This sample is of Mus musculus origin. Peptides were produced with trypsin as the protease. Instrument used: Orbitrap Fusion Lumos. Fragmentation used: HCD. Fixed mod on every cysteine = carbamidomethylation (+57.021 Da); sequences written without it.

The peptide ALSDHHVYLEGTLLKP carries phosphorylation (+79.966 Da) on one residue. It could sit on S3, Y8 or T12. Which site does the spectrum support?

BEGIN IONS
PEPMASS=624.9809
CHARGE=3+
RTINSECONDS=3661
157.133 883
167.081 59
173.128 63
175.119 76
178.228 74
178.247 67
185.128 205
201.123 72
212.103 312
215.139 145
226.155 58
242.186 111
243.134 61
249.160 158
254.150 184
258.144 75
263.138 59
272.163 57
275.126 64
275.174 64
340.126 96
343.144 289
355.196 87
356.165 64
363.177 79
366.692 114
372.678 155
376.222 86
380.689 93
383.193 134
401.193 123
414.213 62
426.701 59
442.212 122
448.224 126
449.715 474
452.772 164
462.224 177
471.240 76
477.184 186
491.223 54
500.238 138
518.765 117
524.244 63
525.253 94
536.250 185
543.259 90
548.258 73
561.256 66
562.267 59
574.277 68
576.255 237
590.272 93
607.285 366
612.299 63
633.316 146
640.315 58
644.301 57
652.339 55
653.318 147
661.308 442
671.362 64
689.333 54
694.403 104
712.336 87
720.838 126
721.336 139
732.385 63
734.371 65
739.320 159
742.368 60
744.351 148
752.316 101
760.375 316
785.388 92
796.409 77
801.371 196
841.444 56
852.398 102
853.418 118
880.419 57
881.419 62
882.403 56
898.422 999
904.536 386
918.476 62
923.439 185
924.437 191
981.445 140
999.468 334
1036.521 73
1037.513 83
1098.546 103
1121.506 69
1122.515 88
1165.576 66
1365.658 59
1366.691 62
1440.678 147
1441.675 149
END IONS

It is on T12, making the peptide ALSDHHVYLEGT[Phospho]LLKP. On the basis of b8^2 at 462.224, b9^2 at 518.765 and b8 at 923.439, the site that fits is T12, not Y8. A fit to b6 at 661.308, b7 at 760.375 and b8 at 923.439 is obtained with T12 and not with S3.

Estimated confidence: 0.99
Peak annotations:
mz,ion
157.133,a2
185.128,b2
226.155,y2-18
254.150,b3-18
272.163,b3
340.126,internal-SDH
376.222,internal-VYL
380.689,b7^2
462.224,b8^2
477.184,internal-SDHH
518.765,b9^2
524.244,b5
574.277,b10-18^2
633.316,a6
653.318,b12-98^2
661.308,b6
742.368,b7-18
760.375,b7
923.439,b8
924.437,b8 isotope
1036.521,b9
1165.576,b10